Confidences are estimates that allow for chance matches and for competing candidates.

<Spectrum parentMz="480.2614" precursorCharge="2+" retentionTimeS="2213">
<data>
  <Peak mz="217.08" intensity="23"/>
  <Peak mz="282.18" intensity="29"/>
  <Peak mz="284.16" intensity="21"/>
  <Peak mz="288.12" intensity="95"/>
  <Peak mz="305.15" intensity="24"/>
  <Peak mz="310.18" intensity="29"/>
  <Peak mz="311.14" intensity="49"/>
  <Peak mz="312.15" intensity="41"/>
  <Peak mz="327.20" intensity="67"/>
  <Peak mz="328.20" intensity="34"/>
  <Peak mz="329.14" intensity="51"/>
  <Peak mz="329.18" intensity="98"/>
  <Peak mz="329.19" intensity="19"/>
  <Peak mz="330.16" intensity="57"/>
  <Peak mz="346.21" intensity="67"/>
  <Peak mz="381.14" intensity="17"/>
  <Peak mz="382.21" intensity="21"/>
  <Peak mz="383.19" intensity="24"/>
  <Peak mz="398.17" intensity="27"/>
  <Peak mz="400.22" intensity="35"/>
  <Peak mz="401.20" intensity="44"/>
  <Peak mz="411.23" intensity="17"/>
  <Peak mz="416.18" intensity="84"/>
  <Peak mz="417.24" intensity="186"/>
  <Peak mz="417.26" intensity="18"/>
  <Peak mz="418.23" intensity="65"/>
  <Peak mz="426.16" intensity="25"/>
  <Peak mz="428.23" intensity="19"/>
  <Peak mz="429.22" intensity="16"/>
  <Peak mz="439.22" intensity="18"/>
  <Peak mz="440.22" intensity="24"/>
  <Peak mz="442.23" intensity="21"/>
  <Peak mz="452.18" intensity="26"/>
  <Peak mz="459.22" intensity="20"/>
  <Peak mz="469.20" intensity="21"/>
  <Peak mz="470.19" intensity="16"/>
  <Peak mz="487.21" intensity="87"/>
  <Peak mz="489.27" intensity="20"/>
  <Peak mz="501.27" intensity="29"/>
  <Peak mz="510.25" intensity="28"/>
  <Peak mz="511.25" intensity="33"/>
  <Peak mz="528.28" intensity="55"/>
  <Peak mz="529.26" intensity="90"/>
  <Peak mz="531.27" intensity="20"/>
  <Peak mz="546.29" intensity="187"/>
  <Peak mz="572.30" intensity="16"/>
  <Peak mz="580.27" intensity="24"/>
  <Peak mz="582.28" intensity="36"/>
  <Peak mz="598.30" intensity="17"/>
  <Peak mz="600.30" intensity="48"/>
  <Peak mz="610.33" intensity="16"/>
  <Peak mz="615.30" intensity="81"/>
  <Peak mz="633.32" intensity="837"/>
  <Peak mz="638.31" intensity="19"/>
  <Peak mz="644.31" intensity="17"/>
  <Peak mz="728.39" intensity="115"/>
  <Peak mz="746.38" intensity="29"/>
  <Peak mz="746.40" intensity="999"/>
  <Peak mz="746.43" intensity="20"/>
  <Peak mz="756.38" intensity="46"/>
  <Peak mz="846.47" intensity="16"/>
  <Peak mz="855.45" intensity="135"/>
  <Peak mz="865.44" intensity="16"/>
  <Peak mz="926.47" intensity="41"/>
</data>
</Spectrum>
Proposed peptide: NVLSEAQAK
Est. probability: 0.99
Close rivals: none close
Modified residues: none | Chemical formula: C40H70N12O15 | Mass error: -0.1 ppm | Backbone bonds with an ion: 5 of 8 | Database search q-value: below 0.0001 | Protein: Uncharacterized protein C1393.12 (SPCC1393.12, O94724) | Location: 84-92 | Protein's organism: Schizosaccharomyces pombe | Precursor neutral mass: 958.508 Da
Fragment annotation: 346.21 (y3) | 417.24 (y4) | 546.29 (y5) | 633.32 (y6) | 746.40 (y7) | 327.20 (b3) | 328.20 (y3-18) | 329.18 (y3-17) | 528.28 (y5-18) | 529.26 (y5-17) | 615.30 (y6-18) | 728.39 (y7-18) | 310.18 (b3-17) | 288.12 (internal-SEA) | 311.14 (internal-EAQ-18) | 329.14 (internal-EAQ) | 401.20 (internal-LSEA) | 416.18 (internal-SEAQ)

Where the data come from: Sample from Schizosaccharomyces pombe 927. The sample: material: mitochondria; extract: anti-cMyc immunoprecipitate. Digestion of the proteins employed trypsin. The instrument in this experiment was timsTOF Pro.